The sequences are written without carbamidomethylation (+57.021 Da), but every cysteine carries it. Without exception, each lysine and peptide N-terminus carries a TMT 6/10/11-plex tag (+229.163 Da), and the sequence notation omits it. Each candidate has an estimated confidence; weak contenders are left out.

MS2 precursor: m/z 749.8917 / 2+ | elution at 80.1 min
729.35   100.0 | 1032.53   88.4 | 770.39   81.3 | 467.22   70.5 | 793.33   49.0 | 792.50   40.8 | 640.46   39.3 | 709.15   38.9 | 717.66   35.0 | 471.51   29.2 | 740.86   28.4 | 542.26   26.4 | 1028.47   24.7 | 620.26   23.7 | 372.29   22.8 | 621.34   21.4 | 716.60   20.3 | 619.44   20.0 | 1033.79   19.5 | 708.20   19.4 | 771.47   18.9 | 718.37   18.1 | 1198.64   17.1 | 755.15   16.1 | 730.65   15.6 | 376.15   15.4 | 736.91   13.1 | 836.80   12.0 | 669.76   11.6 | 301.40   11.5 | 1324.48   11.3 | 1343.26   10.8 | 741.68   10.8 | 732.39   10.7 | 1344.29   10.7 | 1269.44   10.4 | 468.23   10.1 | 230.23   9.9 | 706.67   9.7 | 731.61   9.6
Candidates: {"AAVALDFDYER": "99%"}
Chemical formula: C65[13C]4H104N15[15N]O21
Monoisotopic mass: 1497.7666 Da
Precursor mass error: +1.5 ppm
Share of listed intensity explained: 50%
Bonds covered: 6 of 10
Protein: Sortilin-related receptor (Sorl1, O88307)
Protein's organism: Mus musculus
Precursor neutral mass: 1497.769 Da
Labelled peaks:
729.35   100.0 (y_5) | 1032.53   88.4 (b_8) | 770.39   81.3 (b_6) | 467.22   70.5 (y_3) | 793.33   49.0 (n/a) | 792.50   40.8 (n/a) | 640.46   39.3 (n/a) | 709.15   38.9 (n/a) | 717.66   35.0 (n/a) | 471.51   29.2 (b_3) | 740.86   28.4 (parent-H2O++) | 542.26   26.4 (b_4) | 1028.47   24.7 (y_8) | 620.26   23.7 (n/a) | 372.29   22.8 (b_2) | 621.34   21.4 (n/a) | 716.60   20.3 (n/a) | 619.44   20.0 (n/a) | 1033.79   19.5 (n/a) | 708.20   19.4 (n/a) | 771.47   18.9 (b_6 M+1) | 718.37   18.1 (n/a) | 1198.64   17.1 (y_10) | 755.15   16.1 (n/a) | 730.65   15.6 (n/a) | 376.15   15.4 (n/a) | 736.91   13.1 (n/a) | 836.80   12.0 (n/a) | 669.76   11.6 (n/a) | 301.40   11.5 (b_1) | 1324.48   11.3 (n/a) | 1343.26   10.8 (n/a) | 741.68   10.8 (n/a) | 732.39   10.7 (n/a) | 1344.29   10.7 (n/a) | 1269.44   10.4 (n/a) | 468.23   10.1 (y_3 M+1) | 230.23   9.9 (n/a) | 706.67   9.7 (n/a) | 731.61   9.6 (n/a)

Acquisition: The study's record names Homo sapiens and Mus musculus. Recorded for this sample: material: hippocampus; tmt channels: Ubqln2 knockout and wild type littermates mixed; method: TMT10-plex SPS-MS3, Orbitrap Fusion; fraction: 2. Enzymatic digestion was performed using trypsin. Ions fragmented via CID. MS2 resolution: low (0.5 m/z tolerance).